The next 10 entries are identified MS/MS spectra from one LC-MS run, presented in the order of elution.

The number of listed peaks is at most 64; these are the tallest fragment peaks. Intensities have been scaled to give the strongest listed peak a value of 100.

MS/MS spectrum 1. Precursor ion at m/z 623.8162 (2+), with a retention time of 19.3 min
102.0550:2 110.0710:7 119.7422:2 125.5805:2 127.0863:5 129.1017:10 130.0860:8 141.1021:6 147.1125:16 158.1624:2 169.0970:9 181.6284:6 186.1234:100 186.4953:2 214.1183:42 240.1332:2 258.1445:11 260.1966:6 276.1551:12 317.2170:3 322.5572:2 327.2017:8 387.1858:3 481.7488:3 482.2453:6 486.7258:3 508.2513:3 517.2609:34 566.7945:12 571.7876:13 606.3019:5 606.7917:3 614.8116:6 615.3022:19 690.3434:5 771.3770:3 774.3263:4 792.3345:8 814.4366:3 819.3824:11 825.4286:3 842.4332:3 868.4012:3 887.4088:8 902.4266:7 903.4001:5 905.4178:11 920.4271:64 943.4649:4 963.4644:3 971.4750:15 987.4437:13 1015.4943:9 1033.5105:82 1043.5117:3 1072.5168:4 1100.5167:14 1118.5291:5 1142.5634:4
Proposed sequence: NVITEREEEK [secure]
Assignments: 102.0550 immonium E; 129.1017 y1-18; 130.0860 y1-17; 147.1125 y1; 186.1234 a2; 214.1183 b2; 258.1445 y2-18; 276.1551 y2; 327.2017 b3; 387.1858 y3-18; 508.2513 y8-18(2+); 517.2609 y8(2+); 566.7945 y9(2+); 614.8116 precursor-18(2+); 615.3022 precursor-17(2+); 690.3434 y5; 814.4366 a7; 819.3824 y6; 842.4332 b7; 902.4266 y7-18; 903.4001 y7-17; 920.4271 y7; 971.4750 b8; 1015.4943 y8-18; 1033.5105 y8; 1100.5167 b9

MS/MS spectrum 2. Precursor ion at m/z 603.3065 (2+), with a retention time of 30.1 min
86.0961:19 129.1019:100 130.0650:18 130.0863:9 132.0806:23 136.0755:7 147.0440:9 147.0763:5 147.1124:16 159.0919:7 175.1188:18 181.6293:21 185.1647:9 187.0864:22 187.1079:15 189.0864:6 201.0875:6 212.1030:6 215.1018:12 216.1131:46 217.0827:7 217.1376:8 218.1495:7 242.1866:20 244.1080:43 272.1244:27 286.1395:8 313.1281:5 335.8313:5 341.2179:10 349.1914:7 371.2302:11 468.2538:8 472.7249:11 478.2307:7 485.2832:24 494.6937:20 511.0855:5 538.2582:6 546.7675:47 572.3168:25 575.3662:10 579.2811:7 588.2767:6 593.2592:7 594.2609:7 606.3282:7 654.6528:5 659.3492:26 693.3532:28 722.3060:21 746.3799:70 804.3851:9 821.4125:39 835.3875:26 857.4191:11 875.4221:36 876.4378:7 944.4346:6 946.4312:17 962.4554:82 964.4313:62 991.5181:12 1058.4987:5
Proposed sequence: IKEIEDEMAK [secure]
Assignments: 86.0961 immonium L/I; 129.1019 y1-18; 130.0863 y1-17; 147.1124 y1; 218.1495 y2; 242.1866 b2; 349.1914 y3; 371.2302 b3; 478.2307 y4; 538.2582 y9-17(2+); 546.7675 y9(2+); 593.2592 y5; 722.3060 y6; 835.3875 y7; 857.4191 b7; 946.4312 y8-18; 964.4313 y8
Probably co-isolated: GWSESSSPNVR [z=2] - 175.1188 y1; 244.1080 b2; 485.2832 y4; 572.3168 y5; 659.3492 y6; 746.3799 y7; 875.4221 y8; 962.4554 y9

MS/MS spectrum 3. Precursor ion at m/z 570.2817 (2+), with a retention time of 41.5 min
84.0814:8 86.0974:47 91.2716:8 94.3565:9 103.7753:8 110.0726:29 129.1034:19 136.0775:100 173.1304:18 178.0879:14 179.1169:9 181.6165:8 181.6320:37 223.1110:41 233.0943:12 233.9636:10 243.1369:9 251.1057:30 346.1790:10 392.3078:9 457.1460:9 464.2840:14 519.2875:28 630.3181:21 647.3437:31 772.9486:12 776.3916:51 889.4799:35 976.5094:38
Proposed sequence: YSLEQGDLSK [secure]
Assignments: 84.0814 immonium K-17; 86.0974 immonium L/I; 129.1034 y1-18; 136.0775 immonium Y; 223.1110 a2; 233.0943 b2-18; 243.1369 internal-LE; 251.1057 b2; 346.1790 b3-18; 519.2875 y5; 630.3181 y6-17; 647.3437 y6; 776.3916 y7; 889.4799 y8; 976.5094 y9

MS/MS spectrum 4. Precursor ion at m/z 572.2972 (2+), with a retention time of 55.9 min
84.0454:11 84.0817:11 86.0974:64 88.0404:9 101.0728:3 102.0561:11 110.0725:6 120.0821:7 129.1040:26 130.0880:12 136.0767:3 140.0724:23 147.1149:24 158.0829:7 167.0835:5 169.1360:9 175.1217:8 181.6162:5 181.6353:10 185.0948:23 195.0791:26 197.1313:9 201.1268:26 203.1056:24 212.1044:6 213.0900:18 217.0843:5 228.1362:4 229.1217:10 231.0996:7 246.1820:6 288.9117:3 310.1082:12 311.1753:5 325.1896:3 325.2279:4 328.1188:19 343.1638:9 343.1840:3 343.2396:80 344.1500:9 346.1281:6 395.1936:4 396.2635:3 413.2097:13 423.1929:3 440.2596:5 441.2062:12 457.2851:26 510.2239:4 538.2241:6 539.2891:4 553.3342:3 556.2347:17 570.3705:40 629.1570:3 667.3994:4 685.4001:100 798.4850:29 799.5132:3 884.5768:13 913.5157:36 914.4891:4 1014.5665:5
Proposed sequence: ETDLDLNPVK [secure]
Assignments: 84.0454 immonium E-18; 84.0817 immonium K-17; 86.0974 immonium L/I; 88.0404 immonium D; 102.0561 a1; 129.1040 y1-18; 130.0880 y1-17; 147.1149 y1; 169.1360 internal-PV-28; 197.1313 internal-PV; 201.1268 internal-DL-28; 203.1056 a2; 212.1044 internal-NP; 213.0900 b2-18; 217.0843 internal-TD; 228.1362 internal-LN; 229.1217 internal-DL; 231.0996 b2; 246.1820 y2; 311.1753 internal-NPV; 325.1896 internal-LNP; 325.2279 y3-18; 328.1188 b3-18; 343.1638 internal-DLN; 343.2396 y3; 344.1500 internal-DLD; 346.1281 b3; 440.2596 y4-17; 441.2062 b4-18; 457.2851 y4; 556.2347 b5-18; 570.3705 y5; 685.4001 y6; 798.4850 y7; 913.5157 y8; 1014.5665 y9

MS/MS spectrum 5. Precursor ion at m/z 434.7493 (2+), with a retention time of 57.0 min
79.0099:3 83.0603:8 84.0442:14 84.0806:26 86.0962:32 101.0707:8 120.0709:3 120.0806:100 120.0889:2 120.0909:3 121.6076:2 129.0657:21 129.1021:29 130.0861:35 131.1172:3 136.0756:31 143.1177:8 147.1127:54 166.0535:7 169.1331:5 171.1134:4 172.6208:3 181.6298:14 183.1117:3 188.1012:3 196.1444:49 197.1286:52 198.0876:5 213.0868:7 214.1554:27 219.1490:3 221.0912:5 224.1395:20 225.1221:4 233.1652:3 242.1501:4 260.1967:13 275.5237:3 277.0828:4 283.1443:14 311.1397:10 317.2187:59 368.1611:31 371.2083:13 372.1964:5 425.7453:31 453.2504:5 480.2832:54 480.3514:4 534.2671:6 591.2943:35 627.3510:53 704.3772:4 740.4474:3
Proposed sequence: QIFYGLK [secure]
Assignments: 84.0442 immonium Q-17; 84.0806 immonium K-17; 86.0962 immonium L/I; 101.0707 a1; 120.0806 immonium F; 129.1021 y1-18; 130.0861 y1-17; 136.0756 immonium Y; 143.1177 internal-GL-28; 147.1127 y1; 171.1134 internal-GL; 214.1554 a2; 221.0912 internal-YG; 224.1395 b2-18; 225.1221 b2-17; 242.1501 b2; 260.1967 y2; 283.1443 internal-FY-28; 311.1397 internal-FY; 317.2187 y3; 368.1611 internal-FYG; 371.2083 b3-18; 372.1964 b3-17; 425.7453 precursor-18(2+); 480.2832 y4; 534.2671 b4-18; 591.2943 b5-18; 627.3510 y5; 704.3772 b6-18

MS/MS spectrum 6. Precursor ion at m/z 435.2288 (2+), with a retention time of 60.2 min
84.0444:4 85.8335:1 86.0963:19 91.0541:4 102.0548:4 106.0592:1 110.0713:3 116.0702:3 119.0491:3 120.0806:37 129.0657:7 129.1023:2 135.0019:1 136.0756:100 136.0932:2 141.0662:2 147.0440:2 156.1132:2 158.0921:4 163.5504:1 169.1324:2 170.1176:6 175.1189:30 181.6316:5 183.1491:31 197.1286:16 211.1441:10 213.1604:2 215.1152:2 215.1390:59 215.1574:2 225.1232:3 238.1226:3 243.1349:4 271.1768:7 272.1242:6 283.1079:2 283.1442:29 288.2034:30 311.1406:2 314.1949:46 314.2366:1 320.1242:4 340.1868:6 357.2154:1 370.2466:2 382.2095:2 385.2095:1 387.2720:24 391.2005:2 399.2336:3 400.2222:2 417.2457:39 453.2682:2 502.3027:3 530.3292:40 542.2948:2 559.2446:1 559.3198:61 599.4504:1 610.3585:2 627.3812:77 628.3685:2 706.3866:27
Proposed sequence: YFGDVLR [secure]
Assignments: 86.0963 immonium L/I; 120.0806 immonium F; 136.0756 immonium Y; 158.0921 y1-17; 175.1189 y1; 213.1604 internal-VL; 271.1768 y2-17; 272.1242 internal-GDV; 283.1442 a2; 288.2034 y2; 311.1406 b2; 320.1242 internal-FGD; 370.2466 y3-17; 385.2095 internal-GDVL; 387.2720 y3; 502.3027 y4; 542.2948 y5-17; 559.3198 y5; 706.3866 y6

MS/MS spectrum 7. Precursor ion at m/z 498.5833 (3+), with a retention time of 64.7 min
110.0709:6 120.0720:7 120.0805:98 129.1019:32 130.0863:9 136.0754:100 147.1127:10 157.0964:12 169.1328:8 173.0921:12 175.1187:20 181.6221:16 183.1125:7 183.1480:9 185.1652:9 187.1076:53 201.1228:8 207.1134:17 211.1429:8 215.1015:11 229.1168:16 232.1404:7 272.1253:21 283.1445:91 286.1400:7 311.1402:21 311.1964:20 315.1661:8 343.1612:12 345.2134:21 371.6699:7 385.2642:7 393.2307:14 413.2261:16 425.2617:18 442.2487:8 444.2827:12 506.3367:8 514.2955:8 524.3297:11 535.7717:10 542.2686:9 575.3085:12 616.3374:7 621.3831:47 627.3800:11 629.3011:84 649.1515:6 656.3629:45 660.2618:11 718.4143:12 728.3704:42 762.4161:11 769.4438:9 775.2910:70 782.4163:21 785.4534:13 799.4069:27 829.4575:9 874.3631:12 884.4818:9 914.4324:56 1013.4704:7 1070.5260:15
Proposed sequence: FYLGVDAVSEHTR [secure]
Assignments: 110.0709 immonium H; 120.0805 immonium F; 129.1019 internal-GV-28; 136.0754 immonium Y; 157.0964 internal-GV; 175.1187 y1; 187.1076 internal-VS; 207.1134 y3(2+); 215.1015 internal-VD; 272.1253 internal-GVD; 283.1445 a2; 286.1400 internal-VDA; 311.1402 b2; 343.1612 internal-GVDA; 413.2261 y3; 535.7717 y10(2+); 542.2686 y4; 629.3011 y5; 728.3704 y6; 799.4069 y7; 914.4324 y8; 1070.5260 y10

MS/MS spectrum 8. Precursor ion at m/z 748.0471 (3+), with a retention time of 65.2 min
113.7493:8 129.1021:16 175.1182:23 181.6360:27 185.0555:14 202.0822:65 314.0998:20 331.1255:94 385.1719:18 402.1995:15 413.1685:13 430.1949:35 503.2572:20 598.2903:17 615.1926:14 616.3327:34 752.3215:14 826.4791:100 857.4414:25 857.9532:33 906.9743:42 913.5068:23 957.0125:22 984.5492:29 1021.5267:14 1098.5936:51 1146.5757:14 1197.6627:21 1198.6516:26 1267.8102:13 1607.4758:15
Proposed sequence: SNEVVTDGDKVNASPLLVNDR [secure]
Assignments: 175.1182 y1; 185.0555 b2-17; 202.0822 b2; 314.0998 b3-17; 331.1255 b3; 402.1995 a4; 413.1685 b4-17; 430.1949 b4; 503.2572 y4; 616.3327 y5; 826.4791 y7; 857.4414 y16(2+); 906.9743 y17(2+); 913.5068 y8; 984.5492 y9; 1098.5936 y10; 1197.6627 y11

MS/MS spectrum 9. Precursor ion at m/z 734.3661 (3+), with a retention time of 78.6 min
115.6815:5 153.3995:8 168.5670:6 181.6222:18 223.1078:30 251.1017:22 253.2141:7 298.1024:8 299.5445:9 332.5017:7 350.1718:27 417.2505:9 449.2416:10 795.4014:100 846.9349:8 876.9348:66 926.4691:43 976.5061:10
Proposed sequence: SYVVYPEEAPRPPSPDELR [probable]
Assignments: 223.1078 a2; 251.1017 b2; 350.1718 b3; 417.2505 y3; 449.2416 b4; 795.4014 y14(2+); 876.9348 y15(2+); 926.4691 y16(2+)

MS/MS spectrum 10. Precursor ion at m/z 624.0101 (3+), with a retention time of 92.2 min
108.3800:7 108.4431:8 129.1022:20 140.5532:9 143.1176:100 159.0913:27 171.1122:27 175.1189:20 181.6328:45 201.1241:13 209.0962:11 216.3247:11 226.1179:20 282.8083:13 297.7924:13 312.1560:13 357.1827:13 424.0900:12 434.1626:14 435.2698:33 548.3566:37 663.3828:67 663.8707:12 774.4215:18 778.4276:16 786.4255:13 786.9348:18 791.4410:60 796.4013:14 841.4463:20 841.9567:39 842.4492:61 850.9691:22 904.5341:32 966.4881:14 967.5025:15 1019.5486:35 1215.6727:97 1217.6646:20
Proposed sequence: AVQNNKPVDLQDLFLR [secure]
Assignments: 143.1176 a2; 171.1122 b2; 175.1189 y1; 312.1560 internal-PVD; 435.2698 y3; 548.3566 y4; 663.3828 y5; 663.8707 y11-17(2+); 774.4215 y6-17; 786.4255 y13(2+); 791.4410 y6; 841.4463 y14-18(2+); 841.9567 y14-17(2+); 904.5341 y7; 966.4881 b9; 1019.5486 y8; 1215.6727 y10

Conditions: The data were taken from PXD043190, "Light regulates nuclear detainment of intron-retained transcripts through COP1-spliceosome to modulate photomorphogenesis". The sample is from Arabidopsis thaliana. Experimental condition: genotype: DCS3 overexpression (HA tag); treatment: immunoprecipitation bait DCS3 (HA tag). Enzyme: trypsin. Measured on Orbitrap Fusion (HCD).